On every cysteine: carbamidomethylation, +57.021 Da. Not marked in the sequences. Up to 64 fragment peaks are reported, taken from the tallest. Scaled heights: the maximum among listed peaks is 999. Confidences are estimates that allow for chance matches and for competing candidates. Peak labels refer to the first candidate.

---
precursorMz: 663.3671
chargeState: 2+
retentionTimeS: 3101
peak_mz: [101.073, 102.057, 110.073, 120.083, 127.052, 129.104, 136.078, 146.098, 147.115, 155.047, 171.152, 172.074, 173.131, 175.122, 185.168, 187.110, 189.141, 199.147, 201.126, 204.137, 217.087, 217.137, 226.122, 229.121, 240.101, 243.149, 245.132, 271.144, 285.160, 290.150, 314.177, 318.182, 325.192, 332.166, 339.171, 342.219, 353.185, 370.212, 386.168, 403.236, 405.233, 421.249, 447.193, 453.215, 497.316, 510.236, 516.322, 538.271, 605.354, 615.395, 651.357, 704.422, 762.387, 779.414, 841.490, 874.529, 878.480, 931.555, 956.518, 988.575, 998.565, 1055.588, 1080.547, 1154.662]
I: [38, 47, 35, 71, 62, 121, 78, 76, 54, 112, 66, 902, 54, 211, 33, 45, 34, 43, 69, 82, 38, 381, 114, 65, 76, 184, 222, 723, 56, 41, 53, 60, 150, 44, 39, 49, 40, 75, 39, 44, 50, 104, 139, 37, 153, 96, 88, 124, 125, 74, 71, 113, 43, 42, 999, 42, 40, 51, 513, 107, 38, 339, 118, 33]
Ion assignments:
imm(E): 102.057
b2-NH3: 155.047
VV-CO internal: 171.152
b2: 172.074
y1: 175.122
VV internal: 199.147
EV-CO internal: 201.126
EV internal: 229.121
a3: 243.149
b3: 271.144
y2: 290.150
VVD internal: 314.177
a4: 342.219
b4-NH3: 353.185
b4: 370.212
y3: 403.236
y7(2+): 421.249
y4: 516.322
y5: 615.395
y7: 841.490
y8: 956.518
y9: 1055.588
y10: 1154.662
Candidate: GNVVDPEVLIDR (99%)
Elemental formula: C57H96N16O20
Calculated mass: 1324.6987 Da
Share of listed intensity explained: 59%
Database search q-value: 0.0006
Measured neutral mass: 1324.720 Da
Residues whose order the peaks leave open: G1-N2, P6-E7

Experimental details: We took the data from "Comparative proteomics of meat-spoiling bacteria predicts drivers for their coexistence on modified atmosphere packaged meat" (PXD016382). Sample details: material: bacterial cells; medium: meat simulation medium; time: exponential growth phase. Protease: trypsin. Mass spectrometer Q Exactive HF-X, fragmentation HCD.